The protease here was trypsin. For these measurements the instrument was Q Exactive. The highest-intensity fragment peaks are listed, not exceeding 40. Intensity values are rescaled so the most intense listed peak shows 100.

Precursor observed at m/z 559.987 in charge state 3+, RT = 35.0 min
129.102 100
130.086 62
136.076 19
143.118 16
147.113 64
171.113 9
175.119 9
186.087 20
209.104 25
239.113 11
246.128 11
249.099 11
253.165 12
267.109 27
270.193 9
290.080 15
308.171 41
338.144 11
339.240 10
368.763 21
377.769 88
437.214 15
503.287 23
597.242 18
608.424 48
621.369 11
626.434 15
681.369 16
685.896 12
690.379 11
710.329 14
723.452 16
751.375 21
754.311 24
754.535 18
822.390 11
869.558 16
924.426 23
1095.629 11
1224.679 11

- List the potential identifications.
  1) VAHEC[+57.0215]IVDLRPLKK [confident, 99%]

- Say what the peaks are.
  147.113 y1+, 754.535 y6+, 377.769 y6++, 869.558 y7+, 621.369 y10++, 685.896 y11++, 503.287 y12+++, 171.113 b2+, 308.171 b3+, 437.214 b4+, 597.242 b5+, 710.329 b6+, 924.426 b8+, 129.102 y1-H2O+, 130.086 y1-NH3+, 143.118 a2+, 209.104 int. AH, 239.113 int. HE-CO, 249.099 int. HE-H2O, 267.109 int. HE, 270.193 int. LR, 290.080 int. EC[+57.0215], 338.144 int. AHE, 339.240 int. PLK